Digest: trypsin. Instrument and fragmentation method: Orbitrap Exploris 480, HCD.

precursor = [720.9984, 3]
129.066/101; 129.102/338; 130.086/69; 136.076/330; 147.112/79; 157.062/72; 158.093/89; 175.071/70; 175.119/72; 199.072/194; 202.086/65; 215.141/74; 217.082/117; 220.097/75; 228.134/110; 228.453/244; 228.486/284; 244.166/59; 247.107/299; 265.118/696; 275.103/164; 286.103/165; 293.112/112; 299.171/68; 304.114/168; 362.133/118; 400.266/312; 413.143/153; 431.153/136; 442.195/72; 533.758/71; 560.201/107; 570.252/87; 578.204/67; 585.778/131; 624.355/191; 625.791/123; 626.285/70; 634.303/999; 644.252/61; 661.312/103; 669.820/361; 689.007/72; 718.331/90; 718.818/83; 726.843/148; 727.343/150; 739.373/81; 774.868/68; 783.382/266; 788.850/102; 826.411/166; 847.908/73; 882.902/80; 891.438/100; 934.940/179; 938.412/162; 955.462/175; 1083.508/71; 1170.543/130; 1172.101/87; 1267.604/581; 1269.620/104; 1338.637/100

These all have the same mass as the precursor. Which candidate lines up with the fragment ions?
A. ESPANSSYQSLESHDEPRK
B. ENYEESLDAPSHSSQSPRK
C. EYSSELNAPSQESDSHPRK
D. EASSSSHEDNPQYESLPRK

C; EYSSELNAPSQESDSHPRK. The b and y ion matches total 3 for A, 2 for B, 19 for C and 2 for D.

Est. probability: 99%
Annotation: {"y11++": 634.303, "a2": 265.118, "y11": 1267.604, "y12++": 669.820, "y1-H2O": 129.102, "immonium Y": 136.076, "y3": 400.266, "y14++": 783.382, "internal-SE-H2O": 199.072, "y5": 624.355, "y17++": 934.940, "y8": 955.462, "internal-SSE": 304.114, "y7": 826.411, "internal-SSE-H2O": 286.103, "b2-H2O": 275.103, "y13++ isotope": 727.343, "y13++": 726.843, "y10++": 585.778, "y10": 1170.543, "y11-NH3++": 625.791, "b3-H2O": 362.133, "internal-SE": 217.082, "b2": 293.112, "internal-LN": 228.134, "y12-NH3++": 661.312, "y16++": 891.438, "y12": 1338.637, "y13-NH3++": 718.331, "y6": 739.373, "y16-NH3++": 882.902, "y1": 147.112, "y15++": 847.908, "internal-SS-H2O": 157.062, "internal-PSQE": 442.195, "y9-NH3++": 533.758, "y9": 1083.508, "internal-SS": 175.071, "y1-NH3": 130.086, "internal-LNA": 299.171, "y14-NH3++": 774.868, "b5-H2O": 578.204, "internal-PSQESD": 644.252}